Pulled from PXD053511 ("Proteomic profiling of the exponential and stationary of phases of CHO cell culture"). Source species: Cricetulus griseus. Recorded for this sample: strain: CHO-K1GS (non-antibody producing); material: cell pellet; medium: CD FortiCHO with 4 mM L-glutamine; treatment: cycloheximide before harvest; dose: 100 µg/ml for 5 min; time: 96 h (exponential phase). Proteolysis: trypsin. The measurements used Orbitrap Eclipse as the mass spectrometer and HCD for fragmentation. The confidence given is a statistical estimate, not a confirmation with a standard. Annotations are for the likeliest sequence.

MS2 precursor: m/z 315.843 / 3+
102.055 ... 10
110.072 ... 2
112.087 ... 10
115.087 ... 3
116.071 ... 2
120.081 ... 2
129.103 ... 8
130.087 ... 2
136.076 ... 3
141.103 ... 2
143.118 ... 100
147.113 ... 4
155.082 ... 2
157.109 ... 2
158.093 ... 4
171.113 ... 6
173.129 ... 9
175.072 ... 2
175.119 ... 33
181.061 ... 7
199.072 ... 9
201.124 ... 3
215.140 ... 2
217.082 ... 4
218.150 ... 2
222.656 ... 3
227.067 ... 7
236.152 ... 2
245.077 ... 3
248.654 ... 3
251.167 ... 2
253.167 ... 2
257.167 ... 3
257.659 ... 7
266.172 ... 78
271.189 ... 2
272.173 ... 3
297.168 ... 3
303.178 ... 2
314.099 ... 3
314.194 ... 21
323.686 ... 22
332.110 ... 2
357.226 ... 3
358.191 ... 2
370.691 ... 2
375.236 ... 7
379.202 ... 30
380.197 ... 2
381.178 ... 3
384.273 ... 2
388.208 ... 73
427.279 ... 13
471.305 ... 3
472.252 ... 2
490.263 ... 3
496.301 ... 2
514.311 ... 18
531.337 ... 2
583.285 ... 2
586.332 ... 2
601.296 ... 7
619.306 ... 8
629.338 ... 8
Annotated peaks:
175.119,y1 +R
222.656,y3^2+ +LR
531.337,y4 +S
266.172,y4^2+
323.686,y5^2+ +D
388.208,y6^2+ +E
171.113,b2 +GI
157.109,y1-H2O
158.093,y1-NH3
314.194,y2-NH3
427.279,y3-NH3
514.311,y4-NH3
257.167,y4-H2O^2+
257.659,y4-NH3^2+
629.338,y5-NH3
379.202,y6-H2O^2+
143.118,a2
173.129,int SL-CO
201.124,int SL
217.082,int ED-CO
227.067,int ED-H2O
245.077,int ED
314.099,int EDS-H2O
332.110,int EDS
357.226,int SLR
472.252,int DSLR
102.055,imm. E
112.087,imm. R-NH3
Best candidate: GIEDSLRR - very high
Mods: none | Molecular formula: C38H68N14O14 | Monoisotopic mass: 944.5039 Da | Explained intensity: 81% | Cleavages seen: 5 of 7 | Stretches of unproven order: G1-I2, L6-R7